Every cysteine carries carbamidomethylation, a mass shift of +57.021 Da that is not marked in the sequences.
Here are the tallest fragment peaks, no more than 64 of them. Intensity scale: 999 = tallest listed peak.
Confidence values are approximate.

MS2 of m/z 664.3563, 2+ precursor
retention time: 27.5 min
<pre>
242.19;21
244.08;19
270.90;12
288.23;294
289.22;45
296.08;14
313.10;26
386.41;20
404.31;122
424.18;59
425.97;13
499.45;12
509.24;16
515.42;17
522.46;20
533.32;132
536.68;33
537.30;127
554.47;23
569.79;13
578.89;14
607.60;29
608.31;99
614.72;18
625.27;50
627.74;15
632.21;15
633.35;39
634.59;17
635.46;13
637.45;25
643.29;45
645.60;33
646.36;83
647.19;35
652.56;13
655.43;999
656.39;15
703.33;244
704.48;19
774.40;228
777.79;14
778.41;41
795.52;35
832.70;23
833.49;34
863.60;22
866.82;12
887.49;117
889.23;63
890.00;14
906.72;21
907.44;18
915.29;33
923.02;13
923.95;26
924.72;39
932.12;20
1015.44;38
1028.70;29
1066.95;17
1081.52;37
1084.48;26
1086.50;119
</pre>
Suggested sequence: QIAQLAGIECPK
Reliability: 99%
Modified residues: only the fixed ones
Formula: C57H98N16O18S
Theoretical neutral mass: 1326.6966 Da
Intensity explained: 69%
Cleavages seen: 9 of 11
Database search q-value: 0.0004
Organism: Anaerotignum neopropionicum
Precursor neutral mass: 1326.698 Da
Specificity: one end was not made by the enzyme
Peak annotations: 404.31 is y3 +CPK; 533.32 is y4 +E; 646.36 is y5 +I; 703.33 is y6 +G; 774.40 is y7 +A; 887.49 is y8 +L; 1015.44 is y9 +Q; 1086.50 is y10 +A; 242.19 is b2 +QI; 313.10 is b3 +A; 554.47 is b5 +QL; 625.27 is b6 +A; 795.52 is b8 +GI; 924.72 is b9 +E; 1084.48 is b10 +C; 424.18 is b4-NH3; 537.30 is b5-NH3; 608.31 is b6-NH3; 778.41 is b8-NH3; 906.72 is b9-H2O; 655.43 is parent-H2O++; 647.19 is y5 M+1; 704.48 is y6 M+1

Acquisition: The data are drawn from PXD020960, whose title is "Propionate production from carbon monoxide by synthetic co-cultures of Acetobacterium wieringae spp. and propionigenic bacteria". Species in the dataset: Acetobacterium wieringae and Anaerotignum neopropionicum DSM 3847. Recorded for this sample: strain: Acetobacterium wieringae strain JM + Anaerotignum neopropionicum DSM 3847; material: cell pellet; treatment: carbon monoxide with 20 mM acetate; medium: basal medium with 1 mM formate, 0.1 g/L yeast extract, 20 mM acetate, CO/N2/CO2 (50:30:20) headspace; time: day 15; extract: SDS lysate, in-gel trypsin digest; fraction: gel slice 1. Proteins were digested with trypsin. The instrument was LTQ Orbitrap, and the fragmentation method was CID. Fragment tolerance: 0.5 m/z.